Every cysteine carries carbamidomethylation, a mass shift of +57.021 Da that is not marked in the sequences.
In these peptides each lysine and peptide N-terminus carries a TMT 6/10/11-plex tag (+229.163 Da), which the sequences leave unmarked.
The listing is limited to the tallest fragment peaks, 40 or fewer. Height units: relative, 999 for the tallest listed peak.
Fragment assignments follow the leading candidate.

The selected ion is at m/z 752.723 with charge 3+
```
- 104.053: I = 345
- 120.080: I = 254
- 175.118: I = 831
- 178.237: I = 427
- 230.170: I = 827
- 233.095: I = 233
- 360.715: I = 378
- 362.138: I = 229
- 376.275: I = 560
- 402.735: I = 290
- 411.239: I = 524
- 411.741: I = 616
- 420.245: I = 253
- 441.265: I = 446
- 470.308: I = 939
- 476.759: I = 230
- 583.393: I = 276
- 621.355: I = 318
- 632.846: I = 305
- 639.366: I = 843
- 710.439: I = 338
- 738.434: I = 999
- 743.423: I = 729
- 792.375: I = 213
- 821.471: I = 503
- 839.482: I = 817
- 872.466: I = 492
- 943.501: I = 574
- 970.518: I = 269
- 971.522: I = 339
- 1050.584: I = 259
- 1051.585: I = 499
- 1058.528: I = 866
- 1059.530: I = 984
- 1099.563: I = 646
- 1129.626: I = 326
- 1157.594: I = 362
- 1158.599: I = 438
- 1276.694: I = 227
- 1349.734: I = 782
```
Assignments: {"104.053": "imm(M)", "175.118": "y(1)", "230.170": "tag ion", "233.095": "int TM", "362.138": "int TME", "441.265": "b(3)", "470.308": "y(4)", "583.393": "y(5)", "621.355": "b(5)-18", "639.366": "b(5)", "710.439": "a(6)", "738.434": "b(6)", "743.423": "y(6)", "821.471": "b(7)-18", "839.482": "b(7)", "872.466": "y(7)", "943.501": "y(8)", "970.518": "b(8)", "1058.528": "y(9)", "1059.530": "y(9) M+1", "1099.563": "b(9)", "1157.594": "y(10)", "1158.599": "y(10) M+1"}
Best candidate: GPGPTVTMEVDAECLPVVR (confidence 99%)
Modified residues: only the fixed ones; Molecular formula: C94[13C]4H163N24[15N]O31S2; Monoisotopic mass: 2255.1493 Da; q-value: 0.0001; Protein: Galectin-3-binding protein (LGALS3BP, A0ABI7Y9R3); Species: Felis catus; Precursor neutral mass: 2255.147 Da

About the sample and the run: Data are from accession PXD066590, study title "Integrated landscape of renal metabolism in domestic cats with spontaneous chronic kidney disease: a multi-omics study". The biological material was derived from Felis catus. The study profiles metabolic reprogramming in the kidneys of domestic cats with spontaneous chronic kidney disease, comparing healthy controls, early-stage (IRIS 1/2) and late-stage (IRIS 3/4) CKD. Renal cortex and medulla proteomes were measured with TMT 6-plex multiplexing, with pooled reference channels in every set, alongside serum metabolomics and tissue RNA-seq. Recorded for this sample: material: kidney medulla. Digestion: trypsin. Instrument for these spectra: Orbitrap Fusion Lumos.